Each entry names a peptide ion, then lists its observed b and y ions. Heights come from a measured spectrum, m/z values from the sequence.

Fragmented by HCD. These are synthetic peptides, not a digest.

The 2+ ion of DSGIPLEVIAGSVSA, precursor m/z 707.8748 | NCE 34
[177.087,999] <y_2>
[203.066,68] <b_2>
[260.088,439] <b_3>
[276.155,48] <y_3>
[373.172,298] <b_4>
[420.209,52] <y_5>
[491.246,105] <y_6>
[583.309,55] <b_6>
[604.330,101] <y_7>
[703.398,27] <y_8>
[712.351,83] <b_7>
[811.420,168] <b_8>
[924.504,68] <b_9>
[995.541,55] <b_10>
[1042.578,79] <y_11>
[1139.594,28] <b_12>

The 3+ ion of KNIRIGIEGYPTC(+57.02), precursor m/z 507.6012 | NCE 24
[179.048,999] <y_1>
[243.145,5] <b_2>
[280.096,114] <y_2>
[377.149,200] <y_3>
[398.264,7] <b_7++>
[462.785,18] <b_8++>
[491.296,67] <b_9++>
[512.330,5] <b_4>
[572.827,707] <b_10++>
[621.354,170] <b_11++>
[671.878,839] <b_12++>
[795.520,12] <b_7>
[924.562,12] <b_8>
[981.584,20] <b_9>
[1144.647,62] <b_10>

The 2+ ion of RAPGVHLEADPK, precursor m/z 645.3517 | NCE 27
[147.113,52] <y_1>
[228.146,19] <b_2>
[244.166,999] <y_2>
[309.677,9] <b_6++>
[359.193,10] <y_3>
[366.219,10] <b_7++>
[430.230,39] <y_4>
[430.741,13] <b_8++>
[466.259,15] <b_9++>
[481.288,20] <b_5>
[523.773,220] <b_10++>
[559.272,17] <y_5>
[572.299,26] <b_11++>
[618.347,20] <b_6>
[672.356,12] <y_6>
[731.431,16] <b_7>
[809.415,14] <y_7>
[860.474,48] <b_8>
[931.511,27] <b_9>
[1046.538,998] <b_10>
[1062.558,19] <y_10>

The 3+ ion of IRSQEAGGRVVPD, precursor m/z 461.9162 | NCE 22
[134.045,1] <y_1>
[231.098,381] <y_2>
[243.145,4] <b_4++>
[270.192,7] <b_2>
[307.666,42] <b_5++>
[330.166,6] <y_3>
[343.185,33] <b_6++>
[350.193,5] <y_7++>
[357.224,1] <b_3>
[371.696,5] <b_7++>
[385.711,7] <y_8++>
[450.233,2] <y_9++>
[478.257,8] <b_9++>
[485.283,22] <b_4>
[527.791,52] <b_10++>
[577.325,999] <b_11++>
[585.336,1] <y_5>
[614.326,58] <b_5>
[635.829,8] <y_12++>
[642.357,14] <y_6>
[685.363,8] <b_6>
[699.378,102] <y_7>
[770.416,25] <y_8>
[899.458,2] <y_9>

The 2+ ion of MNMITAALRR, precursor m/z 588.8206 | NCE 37
[175.119,948] <y_1>
[246.091,999] <b_2>
[293.693,22] <y_5++>
[331.220,30] <y_2>
[344.217,56] <y_6++>
[377.131,317] <b_3>
[400.759,52] <y_7++>
[444.304,48] <y_3>
[466.279,124] <y_8++>
[490.215,16] <b_4>
[515.341,49] <y_4>
[523.300,159] <y_9++>
[586.378,82] <y_5>
[687.426,291] <y_6>
[800.510,108] <y_7>
[931.551,50] <y_8>
[1002.522,88] <b_9>
[1045.594,19] <y_9>

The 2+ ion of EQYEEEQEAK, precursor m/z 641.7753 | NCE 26
[147.113,176] <y_1>
[218.150,231] <y_2>
[258.108,545] <b_2>
[347.193,179] <y_3>
[421.172,65] <b_3>
[431.693,16] <y_7++>
[475.251,248] <y_4>
[513.225,419] <y_8++>
[550.214,20] <b_4>
[577.254,30] <y_9++>
[604.294,515] <y_5>
[679.257,24] <b_5>
[733.336,817] <y_6>
[808.300,28] <b_6>
[862.379,694] <y_7>
[936.358,8] <b_7>
[1025.442,999] <y_8>
[1065.401,9] <b_8>
[1153.501,6] <y_9>

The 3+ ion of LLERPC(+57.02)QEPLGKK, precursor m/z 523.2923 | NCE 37
[147.113,302] <y_1>
[227.175,226] <b_2>
[256.663,10] <b_4++>
[271.687,87] <y_5++>
[275.208,169] <y_2>
[305.190,7] <b_5++>
[332.229,359] <y_3>
[356.218,7] <b_3>
[385.205,17] <b_6++>
[400.237,22] <y_7++>
[445.313,119] <y_4>
[449.234,22] <b_7++>
[480.253,15] <y_8++>
[512.319,81] <b_4>
[513.755,27] <b_8++>
[528.779,67] <y_9++>
[542.366,666] <y_5>
[562.282,16] <b_9++>
[606.830,174] <y_10++>
[671.351,997] <y_11++>
[727.893,999] <y_12++>
[769.403,75] <b_6>
[799.467,17] <y_7>
[897.461,88] <b_7>
[959.498,16] <y_8>
[1026.504,75] <b_8>
[1056.551,134] <y_9>
[1123.556,146] <b_9>
[1293.662,9] <b_11>

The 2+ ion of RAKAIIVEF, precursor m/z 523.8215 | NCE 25
[166.086,405] <y_1>
[295.129,288] <y_2>
[327.227,115] <b_6++>
[376.761,409] <b_7++>
[394.197,153] <y_3>
[427.278,489] <b_4>
[441.282,917] <b_8++>
[507.281,44] <y_4>
[540.362,166] <b_5>
[653.446,558] <b_6>
[752.514,999] <b_7>
[881.557,200] <b_8>

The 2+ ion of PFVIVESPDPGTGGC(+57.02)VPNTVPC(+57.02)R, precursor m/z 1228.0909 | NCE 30
[175.119,43] <y_1>
[245.128,567] <b_2>
[344.197,999] <b_3>
[432.202,778] <y_3>
[457.281,513] <b_4>
[531.271,66] <y_4>
[556.349,207] <b_5>
[632.318,42] <y_5>
[685.392,170] <b_6>
[736.343,80] <y_14++>
[772.424,166] <b_7>
[842.383,49] <y_16++>
[843.414,538] <y_7>
[942.483,39] <y_8>
[984.504,81] <b_9>
[1159.535,19] <y_10>
[1216.556,96] <y_11>
[1317.604,19] <y_12>
[1374.625,21] <y_13>
[1471.678,707] <y_14>
[1586.705,14] <y_15>
[1612.768,14] <b_16>
[1683.758,178] <y_16>
[1770.790,71] <y_17>
[1899.832,45] <y_18>

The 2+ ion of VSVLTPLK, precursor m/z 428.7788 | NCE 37
[147.113,231] <y_1>
[187.108,269] <b_2>
[260.197,147] <y_2>
[286.176,8] <b_3>
[357.250,999] <y_3>
[458.297,244] <y_4>
[571.381,104] <y_5>
[670.450,83] <y_6>
[757.482,175] <y_7>

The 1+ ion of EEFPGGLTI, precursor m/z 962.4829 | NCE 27
[233.150,24] <y_2>
[259.092,48] <b_2>
[406.161,32] <b_3>
[557.329,999] <y_6>
[617.257,49] <b_6>
[704.398,198] <y_7>
[730.341,152] <b_7>
[831.388,41] <b_8>

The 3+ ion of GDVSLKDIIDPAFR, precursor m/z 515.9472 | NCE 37
[173.056,37] <b_2>
[175.119,97] <y_1>
[245.642,152] <y_4++>
[272.124,33] <b_3>
[303.156,9] <y_5++>
[322.187,58] <y_2>
[358.185,5] <b_7++>
[359.156,38] <b_4>
[393.224,145] <y_3>
[472.240,38] <b_5>
[490.277,999] <y_4>
[537.801,16] <y_9++>
[594.343,1] <y_10++>
[600.335,11] <b_6>
[605.304,108] <y_5>
[637.859,3] <y_11++>
[687.393,2] <y_12++>
[715.362,128] <b_7>
[718.388,32] <y_6>
[828.446,64] <b_8>
[831.472,19] <y_7>
[941.530,2] <b_9>
[946.499,42] <y_8>
[1056.557,3] <b_10>
[1074.594,8] <y_9>